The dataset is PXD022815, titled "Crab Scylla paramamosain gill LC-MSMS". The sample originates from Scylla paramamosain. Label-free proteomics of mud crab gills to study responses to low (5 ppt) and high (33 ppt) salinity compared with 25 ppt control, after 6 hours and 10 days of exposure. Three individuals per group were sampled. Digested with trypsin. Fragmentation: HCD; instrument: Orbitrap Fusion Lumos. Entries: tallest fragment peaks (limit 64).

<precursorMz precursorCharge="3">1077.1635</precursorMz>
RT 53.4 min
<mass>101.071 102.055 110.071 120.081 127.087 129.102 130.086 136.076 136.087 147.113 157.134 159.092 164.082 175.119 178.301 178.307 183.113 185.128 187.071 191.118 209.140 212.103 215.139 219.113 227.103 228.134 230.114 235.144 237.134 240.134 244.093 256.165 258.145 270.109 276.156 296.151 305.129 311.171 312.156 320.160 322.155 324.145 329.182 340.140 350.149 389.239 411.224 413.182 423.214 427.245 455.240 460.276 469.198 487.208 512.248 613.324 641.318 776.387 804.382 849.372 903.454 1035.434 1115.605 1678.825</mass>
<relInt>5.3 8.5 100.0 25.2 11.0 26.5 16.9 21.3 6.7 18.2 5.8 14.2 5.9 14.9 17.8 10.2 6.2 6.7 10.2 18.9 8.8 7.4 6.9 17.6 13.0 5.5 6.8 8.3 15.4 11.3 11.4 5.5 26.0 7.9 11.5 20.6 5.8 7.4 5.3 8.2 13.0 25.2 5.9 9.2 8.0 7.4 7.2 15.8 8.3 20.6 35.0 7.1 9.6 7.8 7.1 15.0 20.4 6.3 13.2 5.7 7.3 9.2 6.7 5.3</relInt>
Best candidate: AFVHWYVGEGM[Oxidation]EEGEFTEAREDLAALEK (probable)
Modifications: oxidation on M11
Matched intensity: 73%
Bonds covered: 11 of 27
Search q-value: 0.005
Residues the ladder does not order: A1-F2, V3-H4, G8-E13, G14-E18, A19-A24
Fragment ions:
147.113: y1
276.156: y2
389.239: y3
460.276: y4
1115.605: y10
1678.825: y15
219.113: b2
455.240: b4
641.318: b5
804.382: b6
903.454: b7
129.102: y1-H2O
130.086: y1-NH3
258.145: y2-H2O
312.156: b5-H2O^2+
191.118: a2
427.245: a4
613.324: a5
776.387: a6
157.134: internal LA-CO
185.128: internal LA
187.071: internal GE
209.140: internal VH-CO
237.134: internal VH
244.093: internal GEG
256.165: internal LAA
296.151: internal HW-CO
320.160: internal YVG
322.155: internal WY-CO
324.145: internal HW
350.149: internal WY
423.214: internal VHW
487.208: internal HWY
102.055: immonium E
110.071: immonium H
120.081: immonium F
136.076: immonium Y
159.092: immonium W